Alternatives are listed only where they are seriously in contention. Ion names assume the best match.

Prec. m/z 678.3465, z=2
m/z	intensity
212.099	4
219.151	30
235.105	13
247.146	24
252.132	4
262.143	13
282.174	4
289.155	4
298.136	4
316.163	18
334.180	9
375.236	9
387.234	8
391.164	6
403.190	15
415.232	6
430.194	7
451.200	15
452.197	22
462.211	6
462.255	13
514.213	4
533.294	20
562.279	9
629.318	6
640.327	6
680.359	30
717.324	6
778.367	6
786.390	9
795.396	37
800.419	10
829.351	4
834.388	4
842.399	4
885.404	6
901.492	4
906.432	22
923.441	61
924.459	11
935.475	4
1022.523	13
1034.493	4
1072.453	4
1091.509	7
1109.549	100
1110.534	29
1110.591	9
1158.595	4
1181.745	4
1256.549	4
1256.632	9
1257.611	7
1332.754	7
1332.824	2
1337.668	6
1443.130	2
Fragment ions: 262.14 y2 +DK; 462.26 y4 +SL; 533.29 y5 +A; 680.36 y6 +F; 795.40 y7 +D; 923.44 y8 +Q; 1022.52 y9 +V; 1109.55 y10 +S; 1256.63 y11 +F; 247.15 b2 +VF; 334.18 b3 +S; 778.37 y7-17; 906.43 y8-17; 316.16 b3-18; 415.23 b4-18; 219.15 a2; 391.16 internal-QDF; 430.19 internal-SVQD
Ranking:
* VFSVQDFASLDK, near certain
Chemical formula: C62H94N14O20
Matched intensity: 60%
Backbone bonds with an ion: 9 of 11
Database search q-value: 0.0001

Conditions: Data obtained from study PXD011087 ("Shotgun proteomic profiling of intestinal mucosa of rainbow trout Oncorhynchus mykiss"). Taxon: Oncorhynchus mykiss. Sample conditions: material: posterior intestinal mucosa; treatment: mock exposure (sterile tryptic soya broth); time: 3 days post exposure; extract: FASP tryptic digest. Cleaved with trypsin. For these measurements the instrument was TripleTOF 5600.